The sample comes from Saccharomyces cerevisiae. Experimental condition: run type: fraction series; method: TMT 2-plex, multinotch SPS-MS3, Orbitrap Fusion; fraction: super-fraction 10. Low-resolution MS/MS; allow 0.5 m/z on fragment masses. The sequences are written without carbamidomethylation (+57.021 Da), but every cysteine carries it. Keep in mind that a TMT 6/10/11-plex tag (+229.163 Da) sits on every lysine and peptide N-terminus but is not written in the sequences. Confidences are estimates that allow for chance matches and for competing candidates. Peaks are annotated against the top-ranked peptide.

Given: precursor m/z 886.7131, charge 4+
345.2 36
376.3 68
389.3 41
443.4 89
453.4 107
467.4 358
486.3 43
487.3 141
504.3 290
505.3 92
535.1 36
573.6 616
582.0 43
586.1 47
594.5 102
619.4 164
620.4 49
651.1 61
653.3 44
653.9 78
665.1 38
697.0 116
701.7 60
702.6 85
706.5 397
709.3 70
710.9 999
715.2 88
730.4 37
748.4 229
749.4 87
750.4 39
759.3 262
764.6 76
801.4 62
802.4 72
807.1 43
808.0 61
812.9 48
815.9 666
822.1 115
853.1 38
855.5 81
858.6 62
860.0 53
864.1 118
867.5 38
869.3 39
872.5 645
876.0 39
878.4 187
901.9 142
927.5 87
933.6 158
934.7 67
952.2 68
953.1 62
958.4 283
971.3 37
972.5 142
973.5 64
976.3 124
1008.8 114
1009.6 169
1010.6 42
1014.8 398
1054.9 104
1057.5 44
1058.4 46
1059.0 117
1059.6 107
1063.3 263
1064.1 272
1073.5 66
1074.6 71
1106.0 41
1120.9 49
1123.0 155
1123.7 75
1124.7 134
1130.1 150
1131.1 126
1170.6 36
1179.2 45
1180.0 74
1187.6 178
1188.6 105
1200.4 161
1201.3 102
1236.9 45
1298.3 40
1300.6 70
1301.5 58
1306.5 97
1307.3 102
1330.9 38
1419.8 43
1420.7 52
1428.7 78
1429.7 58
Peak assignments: y1 376.3; y2 504.3; y3 619.4; y4 748.4; y5(2+) 443.4; y6 972.5; y7 1073.5; y8 1187.6; y8(2+) 594.5; y9 1300.6; y10 1428.7; y14(2+) 958.4; y15(2+) 1014.8; y16(2+) 1063.3; y18(2+) 1200.4; y20(2+) 1306.5; b4 933.6; b4(2+) 467.4; b6(2+) 573.6; b8 1419.8; b8(2+) 710.9; b10(2+) 815.9; b11(2+) 872.5; b14(2+) 1059.0; b15(2+) 1123.0; b16(2+) 1179.2; y2-H2O 486.3; y4-H2O 730.4; y5-H2O 867.5; y2+i 505.3; y3+i 620.4; y4+i 749.4; b4+i 934.7; y6+i 973.5; y8+i 1188.6; y9+i 1301.5; y10+i 1429.7
Proposed sequence: AKFQPDCNPILCNVQINTSHEDQK, very high
PTMs: only the fixed ones
Matched intensity: 57%
Backbone bonds with an ion: 16 of 23
Protein match: Pyridoxal phosphate homeostasis protein (YBL036C, P38197)
Observed mass: 3542.823 Da
Stretches of unproven order: A1-Q4, P5-D6, C7-N8, C12-V14